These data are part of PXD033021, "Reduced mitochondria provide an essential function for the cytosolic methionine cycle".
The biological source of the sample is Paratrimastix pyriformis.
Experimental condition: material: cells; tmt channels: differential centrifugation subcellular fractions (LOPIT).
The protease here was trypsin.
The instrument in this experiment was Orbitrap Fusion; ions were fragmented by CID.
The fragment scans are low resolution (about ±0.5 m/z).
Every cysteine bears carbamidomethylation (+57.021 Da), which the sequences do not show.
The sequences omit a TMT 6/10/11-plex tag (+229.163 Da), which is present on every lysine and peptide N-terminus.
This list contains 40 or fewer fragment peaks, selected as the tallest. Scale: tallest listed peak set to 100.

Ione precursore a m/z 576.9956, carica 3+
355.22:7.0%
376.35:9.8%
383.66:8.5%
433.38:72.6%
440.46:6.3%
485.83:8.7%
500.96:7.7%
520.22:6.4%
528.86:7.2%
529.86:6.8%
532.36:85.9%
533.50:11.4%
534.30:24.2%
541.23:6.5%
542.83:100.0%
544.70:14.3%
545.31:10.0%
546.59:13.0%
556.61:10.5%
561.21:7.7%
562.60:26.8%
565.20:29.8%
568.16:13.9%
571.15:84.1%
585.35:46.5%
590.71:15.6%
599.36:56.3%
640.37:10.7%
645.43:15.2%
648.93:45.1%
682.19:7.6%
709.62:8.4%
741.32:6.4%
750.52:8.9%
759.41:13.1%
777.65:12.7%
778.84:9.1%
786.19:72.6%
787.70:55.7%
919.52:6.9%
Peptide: RWHTCNIVGK
Confidence: 99%
Also possible: -
Modified residues: only the fixed ones | Formula: C71[13C]8H127N21[15N]2O18S | Calculated mass: 1727.9659 Da | Precursor mass error: -0.6 ppm | Intensity explained: 53% | Stretches of unproven order: R1-H3
Assignments: 355.22 = b3²⁺, 376.35 = y1, 433.38 = y2, 485.83 = b5²⁺, 532.36 = y3, 533.50 = y3+i, 542.83 = b6²⁺, 571.15 = parent-H2O³⁺, 599.36 = b7²⁺, 645.43 = y4, 648.93 = b8²⁺, 759.41 = y5, 919.52 = y6